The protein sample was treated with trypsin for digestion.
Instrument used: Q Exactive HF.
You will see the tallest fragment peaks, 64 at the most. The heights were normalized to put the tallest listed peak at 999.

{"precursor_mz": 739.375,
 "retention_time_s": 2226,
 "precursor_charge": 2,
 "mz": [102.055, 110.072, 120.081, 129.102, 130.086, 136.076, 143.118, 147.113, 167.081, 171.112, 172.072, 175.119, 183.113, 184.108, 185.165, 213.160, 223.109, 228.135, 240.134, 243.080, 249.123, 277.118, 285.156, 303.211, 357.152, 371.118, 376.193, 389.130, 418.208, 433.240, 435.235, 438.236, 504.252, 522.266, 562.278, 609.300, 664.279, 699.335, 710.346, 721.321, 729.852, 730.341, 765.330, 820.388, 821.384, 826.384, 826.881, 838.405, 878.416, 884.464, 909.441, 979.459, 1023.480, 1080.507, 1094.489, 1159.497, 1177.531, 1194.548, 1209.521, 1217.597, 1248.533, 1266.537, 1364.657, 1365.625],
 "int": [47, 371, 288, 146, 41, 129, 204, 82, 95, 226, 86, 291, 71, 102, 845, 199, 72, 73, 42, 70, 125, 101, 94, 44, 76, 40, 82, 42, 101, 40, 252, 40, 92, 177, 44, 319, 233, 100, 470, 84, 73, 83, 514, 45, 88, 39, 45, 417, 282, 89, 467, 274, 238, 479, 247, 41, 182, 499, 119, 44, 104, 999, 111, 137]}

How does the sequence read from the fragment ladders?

For precursor m/z 739.375 and charge 2+: neutral mass 1476.735 Da.

Here is the y series, read from the C-terminus and starting from water plus a proton (19.018):
y1 175.119: +156.101 = R
y3 435.235: +260.116 = possibly L/I + M(+15.99), or P + Y (order not shown)
y4 522.266: +87.031 = S
y5 609.300: +87.034 = S
y6 710.346: +101.046 = T
y7 838.405: +128.059 = Q
y8 909.441: +71.036 = A
y9 1023.480: +114.039 = N
y10 1080.507: +57.027 = G
y11 1194.548: +114.041 = N
y13 1364.657: +170.109 = possibly A + V, or G + L/I (order not shown)
The last y ion falls 113.09 short of MH+, which corresponds to L/I

Result: L[170.109 Da]NGNAQTSS[260.116 Da]R, incomplete where a mass is shown. I and L are not distinguished.

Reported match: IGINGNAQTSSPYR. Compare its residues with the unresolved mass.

GI accounts for the 170.109 gap (calc. 170.106).
PY accounts for the 260.116 gap (calc. 260.116).
The whole peptide comes to 1476.732 Da, against 1476.735 measured.

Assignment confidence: confident
What each peak is:
Imm-Y 136.076
a2 143.118
b2 171.112
NG internal 172.072
y1 175.119
IN internal 228.135
GIN internal 285.156
NGNA internal 357.152
y3-17 418.208
y3 435.235
b5-17 438.236
y4-18 504.252
y4 522.266
y5 609.300
y6 710.346
y7-18 820.388
y7-17 821.384
y7 838.405
y8 909.441
y9 1023.480
y10 1080.507
y11-17 1177.531
y11 1194.548
y13 1364.657